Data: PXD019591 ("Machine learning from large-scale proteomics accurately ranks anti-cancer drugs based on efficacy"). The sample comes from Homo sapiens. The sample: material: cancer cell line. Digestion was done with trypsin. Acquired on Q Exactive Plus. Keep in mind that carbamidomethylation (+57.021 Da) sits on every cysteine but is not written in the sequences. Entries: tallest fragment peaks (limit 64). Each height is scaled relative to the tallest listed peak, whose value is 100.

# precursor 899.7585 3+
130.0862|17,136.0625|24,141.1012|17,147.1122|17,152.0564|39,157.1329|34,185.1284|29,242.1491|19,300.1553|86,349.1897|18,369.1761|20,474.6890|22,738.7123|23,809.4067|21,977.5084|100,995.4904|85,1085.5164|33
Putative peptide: IADLQS(+79.97)PLFRGPDDDPAALFEMAK [0.90]
Modified residues: phosphorylation on S6
Elemental formula: C117H182N29O40PS
Share of listed intensity explained: 67%
Backbone bonds with an ion: 6 of 23
Peaks accounted for:
977.5084	y9
300.1553	b3
995.4904	y18^2
157.1329	a2
185.1284	b2
242.1491	int. LQ
349.1897	y3
147.1122	y1
130.0862	y1-NH3